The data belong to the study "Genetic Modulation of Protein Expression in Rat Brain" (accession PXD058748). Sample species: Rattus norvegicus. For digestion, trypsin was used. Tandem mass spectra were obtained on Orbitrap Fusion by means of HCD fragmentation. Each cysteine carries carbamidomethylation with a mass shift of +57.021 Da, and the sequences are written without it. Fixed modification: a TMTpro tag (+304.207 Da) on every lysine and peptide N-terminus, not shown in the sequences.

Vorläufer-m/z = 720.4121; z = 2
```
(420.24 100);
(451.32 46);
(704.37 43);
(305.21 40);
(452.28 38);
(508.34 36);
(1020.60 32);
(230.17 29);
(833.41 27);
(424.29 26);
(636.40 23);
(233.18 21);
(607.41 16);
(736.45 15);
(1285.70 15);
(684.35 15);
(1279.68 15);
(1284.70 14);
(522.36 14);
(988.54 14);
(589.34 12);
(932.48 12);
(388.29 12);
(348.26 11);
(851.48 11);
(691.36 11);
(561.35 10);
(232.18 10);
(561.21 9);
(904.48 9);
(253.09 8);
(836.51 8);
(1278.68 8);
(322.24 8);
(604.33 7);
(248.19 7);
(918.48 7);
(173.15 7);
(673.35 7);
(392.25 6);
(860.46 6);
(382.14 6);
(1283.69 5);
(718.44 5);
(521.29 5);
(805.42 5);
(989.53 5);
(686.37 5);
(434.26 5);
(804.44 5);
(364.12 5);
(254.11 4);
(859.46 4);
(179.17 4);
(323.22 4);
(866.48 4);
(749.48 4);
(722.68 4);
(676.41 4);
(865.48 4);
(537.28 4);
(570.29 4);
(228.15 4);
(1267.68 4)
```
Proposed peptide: FHDEVGK (confidence 99%)
Formula: C53[13C]14H104N12[15N]4O18 | Theoretical neutral mass: 1438.8066 Da | Precursor error: +2.1 ppm | Bonds covered: 6 of 6 | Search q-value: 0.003 | Observed mass: 1438.810 Da | Order taken from the database: none
Interpreted peaks: 305.21 is intact tag, 364.12 is int HDE-H2O, 382.14 is int HDE, 424.29 is a1, 451.32 is y1, 452.28 is b1, 508.34 is y2, 561.35 is a2, 589.34 is b2, 607.41 is y3, 704.37 is b3, 718.44 is y4-H2O, 736.45 is y4, 805.42 is a4, 833.41 is b4, 851.48 is y5, 904.48 is a5, 932.48 is b5, 988.54 is y6